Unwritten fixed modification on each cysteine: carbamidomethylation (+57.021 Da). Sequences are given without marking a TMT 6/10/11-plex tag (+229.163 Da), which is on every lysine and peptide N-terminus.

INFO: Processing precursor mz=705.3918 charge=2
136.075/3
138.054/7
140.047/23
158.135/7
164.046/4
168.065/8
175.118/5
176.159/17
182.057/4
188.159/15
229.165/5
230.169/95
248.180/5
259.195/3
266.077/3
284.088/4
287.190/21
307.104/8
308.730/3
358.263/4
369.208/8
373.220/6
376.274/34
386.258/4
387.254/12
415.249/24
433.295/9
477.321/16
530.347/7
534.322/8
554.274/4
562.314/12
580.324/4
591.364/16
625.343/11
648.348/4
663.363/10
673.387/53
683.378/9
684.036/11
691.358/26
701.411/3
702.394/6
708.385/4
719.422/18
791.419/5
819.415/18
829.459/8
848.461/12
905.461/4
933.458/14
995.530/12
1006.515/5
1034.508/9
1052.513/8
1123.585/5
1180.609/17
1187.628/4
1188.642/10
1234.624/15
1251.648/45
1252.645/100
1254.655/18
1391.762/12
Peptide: GQFEQNTK, probability 0.99
Chemical formula: C56[13C]8H102N14[15N]2O19; Theoretical neutral mass: 1408.7716 Da; Mass error: -1.8 ppm; Intensity explained: 44%; Cleavages seen: 7 of 7; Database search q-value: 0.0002; From protein: Uncharacterized protein (NEMVEDRAFT_v1g20232, A7S157); Protein positions: 988-995; Protein's organism: Nematostella vectensis; Observed mass: 1408.769 Da; Residues whose order the peaks leave open: none
Peak annotations: cleaved tag at 230.17 | y1 at 376.27 | b4 at 691.36 | b2 at 415.25 | b1 at 287.19 | y4 at 719.42 | b5 at 819.42 | y2 at 477.32 | y3 at 591.36 | b6 at 933.46 | y6 at 995.53 | a2 at 387.25 | y5 at 848.46 | b3 at 562.31 | a4 at 663.36 | b7 at 1034.51 | a3 at 534.32 | y4-17 at 702.39 | a5 at 791.42 | y7 at 1123.59 | a7 at 1006.52 | y1-18 at 358.26 | a6 at 905.46 | a1 at 259.20 | y4-18 at 701.41

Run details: Sample species: Nematostella vectensis. Experimental condition: material: decellularized mesoglea (extracellular matrix). The protease here was trypsin. The peptides were measured on Q Exactive.